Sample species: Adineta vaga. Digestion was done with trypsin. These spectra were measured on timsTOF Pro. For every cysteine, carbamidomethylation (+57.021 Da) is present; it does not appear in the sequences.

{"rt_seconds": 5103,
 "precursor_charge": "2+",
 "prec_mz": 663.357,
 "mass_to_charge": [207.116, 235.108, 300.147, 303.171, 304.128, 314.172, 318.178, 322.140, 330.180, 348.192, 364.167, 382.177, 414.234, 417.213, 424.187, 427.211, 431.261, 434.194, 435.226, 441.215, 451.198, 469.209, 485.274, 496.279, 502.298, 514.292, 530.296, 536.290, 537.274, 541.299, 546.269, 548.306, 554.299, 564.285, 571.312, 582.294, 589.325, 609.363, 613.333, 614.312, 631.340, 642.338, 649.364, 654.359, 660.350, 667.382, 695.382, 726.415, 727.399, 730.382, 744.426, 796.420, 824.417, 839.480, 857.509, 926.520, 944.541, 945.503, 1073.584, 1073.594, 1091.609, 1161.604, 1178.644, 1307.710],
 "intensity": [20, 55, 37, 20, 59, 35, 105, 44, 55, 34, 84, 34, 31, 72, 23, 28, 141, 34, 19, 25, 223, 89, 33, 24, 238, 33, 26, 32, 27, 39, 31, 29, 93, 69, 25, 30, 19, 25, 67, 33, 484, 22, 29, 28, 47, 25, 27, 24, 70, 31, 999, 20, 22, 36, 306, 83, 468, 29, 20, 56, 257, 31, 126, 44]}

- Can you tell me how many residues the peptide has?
  12 amino acid residues.

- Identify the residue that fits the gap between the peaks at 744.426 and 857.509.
  The two peaks differ by 113.083; this matches leucine or isoleucine (L/I), residue mass 113.084.

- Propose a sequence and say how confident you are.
    FSFSILEALNGK (confidence 99%)

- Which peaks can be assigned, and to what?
  207.116 a2 | 235.108 b2 | 304.128 int. SFS-H2O | 314.172 int. LEA | 318.178 y3 | 322.140 int. SFS | 330.180 int. FSI-H2O | 348.192 int. FSI | 364.167 b3-H2O | 382.177 b3 | 414.234 y4-NH3 | 431.261 y4 | 435.226 int. SFSI | 441.215 a4 | 451.198 b4-H2O | 469.209 b4 | 485.274 y5-NH3 | 502.298 y5 | 554.299 a5 | 564.285 b5-H2O | 582.294 b5 | 613.333 y6-H2O | 614.312 y6-NH3 | 631.340 y6 | 654.359 prec-H2O++ | 667.382 a6 | 695.382 b6 | 726.415 y7-H2O | 727.399 y7-NH3 | 744.426 y7 | 796.420 a7 | 824.417 b7 | 857.509 y8 | 944.541 y9 | 1073.594 y10-H2O | 1091.609 y10 | 1161.604 b11-H2O | 1178.644 y11